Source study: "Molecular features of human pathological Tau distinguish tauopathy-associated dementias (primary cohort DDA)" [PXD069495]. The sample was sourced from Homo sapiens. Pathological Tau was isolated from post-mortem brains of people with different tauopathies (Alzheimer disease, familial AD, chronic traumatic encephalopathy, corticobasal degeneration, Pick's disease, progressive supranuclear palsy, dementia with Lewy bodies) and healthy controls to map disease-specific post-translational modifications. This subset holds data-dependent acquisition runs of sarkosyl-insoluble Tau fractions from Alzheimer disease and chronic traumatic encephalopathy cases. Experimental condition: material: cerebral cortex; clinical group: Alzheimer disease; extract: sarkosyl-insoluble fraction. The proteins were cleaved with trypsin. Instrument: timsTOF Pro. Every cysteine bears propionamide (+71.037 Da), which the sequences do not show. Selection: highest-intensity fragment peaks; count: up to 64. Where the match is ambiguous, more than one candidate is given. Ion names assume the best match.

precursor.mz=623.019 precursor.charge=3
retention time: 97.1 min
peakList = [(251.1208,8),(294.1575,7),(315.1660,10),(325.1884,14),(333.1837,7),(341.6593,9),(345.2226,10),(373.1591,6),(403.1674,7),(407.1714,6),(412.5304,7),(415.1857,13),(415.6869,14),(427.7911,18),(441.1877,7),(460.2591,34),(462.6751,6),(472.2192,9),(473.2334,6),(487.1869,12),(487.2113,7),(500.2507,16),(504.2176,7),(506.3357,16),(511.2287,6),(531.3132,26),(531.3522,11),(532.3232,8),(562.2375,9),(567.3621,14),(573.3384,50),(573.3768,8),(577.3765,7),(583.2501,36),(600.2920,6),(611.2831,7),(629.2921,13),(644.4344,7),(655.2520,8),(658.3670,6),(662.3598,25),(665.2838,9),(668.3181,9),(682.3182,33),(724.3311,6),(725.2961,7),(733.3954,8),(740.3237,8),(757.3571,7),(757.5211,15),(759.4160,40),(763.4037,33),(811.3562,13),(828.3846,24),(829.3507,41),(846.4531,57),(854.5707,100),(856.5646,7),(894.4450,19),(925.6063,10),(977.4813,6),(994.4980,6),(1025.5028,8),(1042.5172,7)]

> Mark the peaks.
* 854.5707 = y(8)
* 829.3507 = b(7)
* 583.2501 = b(5)
* 682.3182 = b(6)
* 427.7911 = y(8)²⁺
* 757.5211 = y(7)
* 325.1884 = internal-PQV
* 531.3522 = y(5)
* 925.6063 = y(9)
* 644.4344 = y(6)

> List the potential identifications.
  NQDPQVM(+15.99)LAPLISIALK (prob. 99%)

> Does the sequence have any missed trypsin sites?
None.

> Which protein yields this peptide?
Phosphoglucomutase-1 (PGM1, P36871), residues 529 to 545.

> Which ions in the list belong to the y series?
y5, y6, y7, y8 and y9.

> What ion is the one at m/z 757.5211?
m/z 757.5211: y(7), the last 7 residues (LISIALK), charge 1+.